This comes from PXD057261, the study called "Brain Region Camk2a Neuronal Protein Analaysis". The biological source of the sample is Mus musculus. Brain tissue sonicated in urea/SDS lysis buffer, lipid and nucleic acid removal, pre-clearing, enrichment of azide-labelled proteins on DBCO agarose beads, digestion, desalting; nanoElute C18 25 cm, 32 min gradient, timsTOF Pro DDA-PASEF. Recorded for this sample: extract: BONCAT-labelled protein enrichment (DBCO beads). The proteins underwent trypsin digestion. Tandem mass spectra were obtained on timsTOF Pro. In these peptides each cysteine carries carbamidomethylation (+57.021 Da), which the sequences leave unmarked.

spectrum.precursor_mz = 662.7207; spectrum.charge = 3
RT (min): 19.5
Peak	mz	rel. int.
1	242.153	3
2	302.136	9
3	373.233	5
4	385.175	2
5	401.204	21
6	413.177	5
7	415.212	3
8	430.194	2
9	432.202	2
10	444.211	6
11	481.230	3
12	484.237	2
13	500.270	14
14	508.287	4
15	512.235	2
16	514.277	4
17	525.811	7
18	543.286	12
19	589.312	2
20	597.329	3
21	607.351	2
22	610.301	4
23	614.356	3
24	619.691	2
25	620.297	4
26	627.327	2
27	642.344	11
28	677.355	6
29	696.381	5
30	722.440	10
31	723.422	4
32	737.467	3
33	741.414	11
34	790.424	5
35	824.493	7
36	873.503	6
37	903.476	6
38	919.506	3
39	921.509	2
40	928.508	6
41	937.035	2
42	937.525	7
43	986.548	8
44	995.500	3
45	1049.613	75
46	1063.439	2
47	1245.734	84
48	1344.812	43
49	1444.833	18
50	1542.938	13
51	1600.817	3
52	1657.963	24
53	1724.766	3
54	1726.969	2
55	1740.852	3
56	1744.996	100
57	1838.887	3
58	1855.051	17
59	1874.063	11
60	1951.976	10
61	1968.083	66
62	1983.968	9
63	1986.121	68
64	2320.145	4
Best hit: LQSDVVVPVPQSHQVLIK
Assignment confidence: 99%
Calculated monoisotopic mass: 1985.1310 Da
Share of listed intensity explained: 60%
Observed mass: 1985.140 Da
Residues the ladder does not order: P8-V9, P10-Q11, H13-L16, I17-K18
Matched peaks:
1744.996 → y16
1245.734 → y11
1049.613 → y9
1344.812 → y12
1657.963 → y15
401.204 → internal SDVV
1855.051 → y17-H2O
1542.938 → y14
543.286 → b5
741.414 → b7
642.344 → b6
722.440 → y13^2
302.136 → internal SDV
824.493 → y7
937.525 → b9
928.508 → y17-NH3^2
444.211 → b4
242.153 → b2
737.467 → y6
614.356 → y11-H2O^2
937.035 → y17^2
1726.969 → b16
430.194 → internal QSDV